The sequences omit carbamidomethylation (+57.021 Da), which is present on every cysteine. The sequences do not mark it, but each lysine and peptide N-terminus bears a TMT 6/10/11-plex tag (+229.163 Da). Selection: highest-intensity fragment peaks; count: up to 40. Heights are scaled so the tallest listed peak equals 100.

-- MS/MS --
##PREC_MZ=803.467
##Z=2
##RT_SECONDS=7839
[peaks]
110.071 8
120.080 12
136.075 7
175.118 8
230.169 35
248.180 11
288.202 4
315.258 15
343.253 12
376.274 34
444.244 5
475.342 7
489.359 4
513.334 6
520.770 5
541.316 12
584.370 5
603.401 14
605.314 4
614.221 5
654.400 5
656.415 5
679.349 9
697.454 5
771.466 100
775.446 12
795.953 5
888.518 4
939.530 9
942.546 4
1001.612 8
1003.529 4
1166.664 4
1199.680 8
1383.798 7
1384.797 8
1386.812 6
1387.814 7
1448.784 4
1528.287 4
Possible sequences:
* IM[Oxidation]DLLGDQVK [secure]
Mods: oxidation on M2
Share of listed intensity explained: 65%
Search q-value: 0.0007
Order taken from the database: M2-D3, G6-D7
Interpreted peaks: 376.274 [y_1], 475.342 [y_2], 603.401 [y_3], 775.446 [y_5], 1001.612 [y_7], 343.253 [b_1], 605.314 [b_3], 1003.529 [b_7], 1199.680 [y_9-CH4SO], 541.316 [b_3-CH4SO], 654.400 [b_4-CH4SO], 939.530 [b_7-CH4SO], 1166.664 [b_9-CH4SO], 315.258 [a_1], 771.466 [precursor-CH4SO++], 230.169 [intact tag]

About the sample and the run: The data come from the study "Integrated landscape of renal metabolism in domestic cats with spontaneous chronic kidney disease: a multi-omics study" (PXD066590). Sample origin: Felis catus. Conditions of this sample: material: kidney cortex. Proteolysis: trypsin. Instrument for these spectra: Orbitrap Fusion Lumos.